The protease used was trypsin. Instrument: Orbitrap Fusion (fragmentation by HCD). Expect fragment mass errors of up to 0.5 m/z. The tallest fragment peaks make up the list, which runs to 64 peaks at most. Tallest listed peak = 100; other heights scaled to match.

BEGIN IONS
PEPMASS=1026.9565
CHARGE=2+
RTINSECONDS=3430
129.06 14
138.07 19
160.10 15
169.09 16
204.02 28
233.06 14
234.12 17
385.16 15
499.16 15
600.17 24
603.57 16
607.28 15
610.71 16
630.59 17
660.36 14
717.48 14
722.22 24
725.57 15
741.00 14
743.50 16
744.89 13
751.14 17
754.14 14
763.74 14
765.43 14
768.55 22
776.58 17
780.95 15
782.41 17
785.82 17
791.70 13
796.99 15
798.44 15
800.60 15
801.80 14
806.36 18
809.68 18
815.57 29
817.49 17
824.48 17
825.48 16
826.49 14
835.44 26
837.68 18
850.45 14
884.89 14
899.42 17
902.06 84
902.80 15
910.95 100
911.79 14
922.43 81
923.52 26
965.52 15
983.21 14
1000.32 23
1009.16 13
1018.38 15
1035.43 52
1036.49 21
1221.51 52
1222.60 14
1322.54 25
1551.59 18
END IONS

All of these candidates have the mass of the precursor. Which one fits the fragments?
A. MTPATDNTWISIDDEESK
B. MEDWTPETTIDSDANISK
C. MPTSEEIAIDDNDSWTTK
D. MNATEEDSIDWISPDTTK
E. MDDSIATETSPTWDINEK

A fits best.

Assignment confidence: near certain, 99%
Interpreted peaks: 234.12 [y2 +SK] | 607.28 [y5 +DEE] | 722.22 [y6 +D] | 835.44 [y7 +I] | 922.43 [y8 +S] | 1035.43 [y9 +I] | 1221.51 [y10 +W] | 1322.54 [y11 +T] | 1551.59 [y13 +DN] | 776.58 [y13^2] | 910.95 [y16^2 +PAT] | 233.06 [b2 +MT] | 129.06 [y1-18] | 902.06 [y16-18^2] | 1000.32 [b9-18] | 923.52 [y8 iso1] | 1036.49 [y9 iso1] | 1222.60 [y10 iso1]